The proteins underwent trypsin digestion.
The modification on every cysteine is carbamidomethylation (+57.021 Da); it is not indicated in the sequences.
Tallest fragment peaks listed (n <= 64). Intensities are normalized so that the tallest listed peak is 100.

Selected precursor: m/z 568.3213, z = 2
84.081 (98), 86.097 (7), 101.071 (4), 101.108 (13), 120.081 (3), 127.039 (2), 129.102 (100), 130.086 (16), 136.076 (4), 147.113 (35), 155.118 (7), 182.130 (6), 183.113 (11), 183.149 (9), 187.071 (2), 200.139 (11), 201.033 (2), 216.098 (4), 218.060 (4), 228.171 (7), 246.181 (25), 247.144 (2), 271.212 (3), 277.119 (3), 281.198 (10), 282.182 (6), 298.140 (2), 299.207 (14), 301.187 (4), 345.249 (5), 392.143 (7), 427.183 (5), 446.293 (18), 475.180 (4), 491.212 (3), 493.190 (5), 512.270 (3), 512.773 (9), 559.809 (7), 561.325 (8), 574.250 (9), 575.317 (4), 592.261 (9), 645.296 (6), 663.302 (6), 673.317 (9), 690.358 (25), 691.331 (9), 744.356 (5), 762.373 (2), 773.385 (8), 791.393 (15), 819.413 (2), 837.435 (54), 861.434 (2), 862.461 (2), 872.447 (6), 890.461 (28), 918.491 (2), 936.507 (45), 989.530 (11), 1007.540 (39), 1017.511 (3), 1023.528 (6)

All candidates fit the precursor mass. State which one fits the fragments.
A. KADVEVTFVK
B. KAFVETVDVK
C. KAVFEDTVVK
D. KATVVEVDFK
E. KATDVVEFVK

C: KAVFEDTVVK. Matched b and y ion counts: 7 for A, 10 for B, 14 for C, 6 for D and 8 for E.

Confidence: 0.99
Peak annotations:
147.113	y1+ +K
246.181	y2+ +V
345.249	y3+ +V
446.293	y4+ +T
561.325	y5+ +D
837.435	y7+ +FE
936.507	y8+ +V
1007.540	y9+ +A
200.139	b2+ +KA
299.207	b3+ +V
575.317	b5+ +FE
791.393	b7+ +DT
890.461	b8+ +V
989.530	b9+ +V
129.102	y1-H2O+
130.086	y1-NH3+
228.171	y2-H2O+
819.413	y7-H2O+
918.491	y8-H2O+
182.130	b2-H2O+
183.113	b2-NH3+
281.198	b3-H2O+
282.182	b3-NH3+
673.317	b6-NH3+
773.385	b7-H2O+
872.447	b8-H2O+
101.108	a1+
271.212	a3+
862.461	a8+
559.809	precursor-NH3++
247.144	internal VF
277.119	internal FE
392.143	internal FED
491.212	internal VFED
493.190	internal FEDT
84.081	imm. K-NH3
120.081	imm. F